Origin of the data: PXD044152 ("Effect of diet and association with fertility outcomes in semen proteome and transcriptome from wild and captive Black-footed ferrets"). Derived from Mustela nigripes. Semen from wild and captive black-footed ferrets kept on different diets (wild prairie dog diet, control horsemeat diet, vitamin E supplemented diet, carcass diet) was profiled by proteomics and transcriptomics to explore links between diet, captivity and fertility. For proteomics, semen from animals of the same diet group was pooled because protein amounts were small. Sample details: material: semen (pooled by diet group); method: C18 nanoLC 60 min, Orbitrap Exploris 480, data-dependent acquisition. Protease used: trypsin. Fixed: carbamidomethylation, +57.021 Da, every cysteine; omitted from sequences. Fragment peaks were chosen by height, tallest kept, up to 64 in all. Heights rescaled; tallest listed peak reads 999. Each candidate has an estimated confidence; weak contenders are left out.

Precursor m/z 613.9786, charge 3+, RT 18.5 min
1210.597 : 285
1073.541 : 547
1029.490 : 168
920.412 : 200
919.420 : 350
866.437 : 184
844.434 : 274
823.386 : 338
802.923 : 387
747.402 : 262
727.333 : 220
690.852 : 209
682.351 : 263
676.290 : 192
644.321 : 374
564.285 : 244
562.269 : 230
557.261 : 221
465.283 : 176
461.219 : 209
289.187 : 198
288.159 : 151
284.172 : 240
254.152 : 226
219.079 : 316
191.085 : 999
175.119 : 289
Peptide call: SMQLGLHTQTVSCLHK
Estimated confidence: 99%
Theoretical neutral mass: 1838.9131 Da
Precursor error: +0.5 ppm
Matched intensity: 54%
Backbone bonds with an ion: 8 of 15
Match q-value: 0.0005
Protein: Actin-like protein 7A (ACTL7A, M3Z4D3)
Protein positions: 335-350
Measured neutral mass: 1838.914 Da
Residues whose order the peaks leave open: S1-M2, G5-L6, T8-Q9, T10-V11, S12-L14, H15-K16
Ions assigned:
1210.597 : 285 [y10]
1073.541 : 547 [y9]
1029.490 : 168 [?]
920.412 : 200 [?]
919.420 : 350 [?]
866.437 : 184 [?]
844.434 : 274 [y7]
823.386 : 338 [?]
802.923 : 387 [y14-NH3++]
747.402 : 262 [y13++]
727.333 : 220 [?]
690.852 : 209 [y12++]
682.351 : 263 [y12-NH3++]
676.290 : 192 [?]
644.321 : 374 [y5]
564.285 : 244 [?]
562.269 : 230 [?]
557.261 : 221 [?]
465.283 : 176 [?]
461.219 : 209 [?]
289.187 : 198 [?]
288.159 : 151 [?]
284.172 : 240 [y2]
254.152 : 226 [?]
219.079 : 316 [b2]
191.085 : 999 [a2]
175.119 : 289 [?]